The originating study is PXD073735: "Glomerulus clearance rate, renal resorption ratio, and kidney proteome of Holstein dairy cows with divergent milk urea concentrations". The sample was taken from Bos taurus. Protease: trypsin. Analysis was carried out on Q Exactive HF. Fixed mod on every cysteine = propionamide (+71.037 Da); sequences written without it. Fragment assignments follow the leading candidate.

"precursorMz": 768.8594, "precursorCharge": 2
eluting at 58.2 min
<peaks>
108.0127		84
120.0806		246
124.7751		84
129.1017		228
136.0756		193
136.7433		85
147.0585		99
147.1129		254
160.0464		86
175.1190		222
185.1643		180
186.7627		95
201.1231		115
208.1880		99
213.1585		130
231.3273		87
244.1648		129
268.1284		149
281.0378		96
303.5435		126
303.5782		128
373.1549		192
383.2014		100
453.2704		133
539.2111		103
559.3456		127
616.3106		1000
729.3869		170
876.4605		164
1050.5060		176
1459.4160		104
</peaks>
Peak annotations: 120.08 [imm F], 129.10 [y1-H2O], 147.11 [y1], 201.12 [internal LS], 244.16 [y2], 268.13 [b3-H2O], 373.15 [internal PCT], 616.31 [y5], 729.39 [y6], 876.46 [y7], 1050.51 [y8]
First choice: GDLSNCFIPCTPK 99%
Mods: only the fixed ones; Error: -4.5 ppm; Cleavages seen: 6 of 12; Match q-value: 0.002; From protein: C-1-tetrahydrofolate synthase, cytoplasmic (MTHFD1, A4FUD0); Protein's organism: Bos taurus; Precursor neutral mass: 1535.704 Da